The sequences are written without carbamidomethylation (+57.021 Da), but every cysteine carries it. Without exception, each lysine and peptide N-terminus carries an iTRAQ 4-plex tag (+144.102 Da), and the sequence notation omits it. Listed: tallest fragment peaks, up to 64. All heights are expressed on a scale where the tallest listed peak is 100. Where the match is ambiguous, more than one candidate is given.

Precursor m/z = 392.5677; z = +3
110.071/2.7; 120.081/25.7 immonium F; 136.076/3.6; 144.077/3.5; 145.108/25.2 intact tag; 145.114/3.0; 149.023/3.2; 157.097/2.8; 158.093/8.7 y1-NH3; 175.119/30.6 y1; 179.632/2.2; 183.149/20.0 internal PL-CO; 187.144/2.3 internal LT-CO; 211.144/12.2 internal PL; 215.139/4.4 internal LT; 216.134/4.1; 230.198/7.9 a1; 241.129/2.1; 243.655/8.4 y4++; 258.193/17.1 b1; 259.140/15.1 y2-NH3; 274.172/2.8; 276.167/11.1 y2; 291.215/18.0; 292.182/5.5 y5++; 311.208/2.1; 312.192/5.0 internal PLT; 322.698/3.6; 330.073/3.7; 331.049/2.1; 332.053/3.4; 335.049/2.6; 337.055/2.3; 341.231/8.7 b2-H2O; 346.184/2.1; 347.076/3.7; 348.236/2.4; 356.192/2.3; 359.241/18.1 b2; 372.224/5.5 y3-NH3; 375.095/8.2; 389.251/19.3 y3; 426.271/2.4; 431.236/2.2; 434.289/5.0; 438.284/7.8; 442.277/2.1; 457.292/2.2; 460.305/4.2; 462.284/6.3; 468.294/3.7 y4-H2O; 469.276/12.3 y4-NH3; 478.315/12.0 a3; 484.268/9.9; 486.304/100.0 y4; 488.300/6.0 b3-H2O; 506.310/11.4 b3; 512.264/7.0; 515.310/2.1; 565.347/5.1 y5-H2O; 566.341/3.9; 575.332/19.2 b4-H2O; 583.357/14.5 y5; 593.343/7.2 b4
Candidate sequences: {"ITFSPPLTR": "firm"}
Modifications: only the fixed ones
Formula: C52[13C]3H90N13[15N]O14
Mass error: -1.6 ppm
Intensity explained: 76%
Bond coverage: 8 of 8
Protein's organism: Mus musculus
Stretches of unproven order: none

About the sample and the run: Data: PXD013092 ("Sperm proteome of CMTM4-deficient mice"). Sample: Mus musculus. The protease used was trypsin. Acquired on Q Exactive.